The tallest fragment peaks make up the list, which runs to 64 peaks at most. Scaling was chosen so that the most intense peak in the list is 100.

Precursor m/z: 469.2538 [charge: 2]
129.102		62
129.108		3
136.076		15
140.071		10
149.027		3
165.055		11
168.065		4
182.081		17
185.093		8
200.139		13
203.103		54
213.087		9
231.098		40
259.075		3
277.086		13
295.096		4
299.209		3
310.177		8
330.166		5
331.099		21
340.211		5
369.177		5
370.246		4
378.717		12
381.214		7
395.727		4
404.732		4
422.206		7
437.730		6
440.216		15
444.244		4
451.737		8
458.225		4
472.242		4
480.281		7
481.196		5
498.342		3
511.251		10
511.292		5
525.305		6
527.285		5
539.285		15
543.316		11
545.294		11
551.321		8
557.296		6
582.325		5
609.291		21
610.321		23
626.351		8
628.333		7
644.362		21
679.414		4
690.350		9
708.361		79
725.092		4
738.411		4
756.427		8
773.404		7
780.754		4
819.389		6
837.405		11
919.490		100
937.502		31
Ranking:
  EEKAVAKY, 0.99
Chemical formula: C42H68N10O14
Monoisotopic mass: 936.4916 Da
Cleavages seen: 7 of 7
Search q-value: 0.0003
Identified fragments: {"Y immonium": 136.076, "y1": 182.081, "a2": 231.098, "internal KAV": 299.209, "y2": 310.177, "y6(2+)": 340.211, "b3-18": 369.177, "internal KAVA": 370.246, "b7(2+)": 378.717, "y3": 381.214, "y7-18(2+)": 395.727, "y7(2+)": 404.732, "b4-18": 440.216, "b4": 458.225, "y4": 480.281, "b5-18": 539.285, "y5": 551.321, "b5": 557.296, "b6-18": 610.321, "b6": 628.333, "y6": 679.414, "b7-18": 738.411, "b7": 756.427, "precursor": 937.502}
Another precursor seems to contribute: TEVKSVEM(ox), charge 2, m/z 469.73; its peaks: y2 295.096, b3 330.166, y4 481.196, b5 545.294, y5 609.291, b6 644.362, y6 708.361, b7 773.404, y7 837.405

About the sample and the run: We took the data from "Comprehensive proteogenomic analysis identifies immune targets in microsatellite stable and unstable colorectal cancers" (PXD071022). The origin of the sample is Homo sapiens. Conditions of this sample: material: primary tumor tissue (large intestine); clinical group: colorectal adenocarcinoma; extract: HLA class I peptides (W6/32 immunoprecipitation). Take into account that no protease digestion was applied to these peptides. The mass spectrometer used for acquisition was Orbitrap Ascend.